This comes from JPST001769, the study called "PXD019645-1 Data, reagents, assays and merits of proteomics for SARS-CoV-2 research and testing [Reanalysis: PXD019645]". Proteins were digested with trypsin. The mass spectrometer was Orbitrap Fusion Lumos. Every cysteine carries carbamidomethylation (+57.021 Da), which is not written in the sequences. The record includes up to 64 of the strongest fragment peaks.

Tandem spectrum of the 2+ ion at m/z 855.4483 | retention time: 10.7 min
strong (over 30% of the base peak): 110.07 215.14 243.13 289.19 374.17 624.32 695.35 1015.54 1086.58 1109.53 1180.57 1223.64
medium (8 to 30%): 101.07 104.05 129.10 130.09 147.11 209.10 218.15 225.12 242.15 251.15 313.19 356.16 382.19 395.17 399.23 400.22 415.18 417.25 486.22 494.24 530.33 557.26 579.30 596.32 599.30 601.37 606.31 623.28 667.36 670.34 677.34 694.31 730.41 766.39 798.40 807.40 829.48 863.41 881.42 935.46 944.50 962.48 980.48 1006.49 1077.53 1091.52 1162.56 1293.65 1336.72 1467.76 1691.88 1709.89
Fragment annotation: 147.11 [y1 +K], 218.15 [y2 +A], 289.19 [y3 +A], 417.25 [y4 +Q], 530.33 [y5 +L], 601.37 [y6 +A], 730.41 [y7 +E], 829.48 [y8 +V], 944.50 [y9 +D], 1015.54 [y10 +A], 1086.58 [y11 +A], 1223.64 [y12 +H], 1336.72 [y13 +L], 1467.76 [y14 +M], 243.13 [b2 +EL], 374.17 [b3 +M], 624.32 [b5 +LH], 695.35 [b6 +A], 766.39 [b7 +A], 881.42 [b8 +D], 980.48 [b9 +V], 1109.53 [b10 +E], 1180.57 [b11 +A], 1293.65 [b12 +L], 129.10 [y1-H2O], 130.09 [y1-NH3], 399.23 [y4-H2O], 400.22 [y4-NH3], 225.12 [b2-H2O], 356.16 [b3-H2O], 606.31 [b5-H2O], 677.34 [b6-H2O], 863.41 [b8-H2O], 962.48 [b9-H2O], 1091.52 [b10-H2O], 1162.56 [b11-H2O], 215.14 [a2], 596.32 [a5], 1709.89 [prec], 209.10 [int HA], 242.15 [int LQ], 251.15 [int LH], 313.19 [int ALQ], 382.19 [int MLH], 395.17 [int HAAD], 415.18 [int ADVE], 101.07 [imm Q], 104.05 [imm M], 110.07 [imm H]
Call: ELMLHAADVEALQAAK
Match confidence: 99%
PTMs: none
Calculated mass: 1708.8818 Da
Precursor mass error: +0.1 ppm
Matched intensity: 88%
Bonds covered: 14 of 15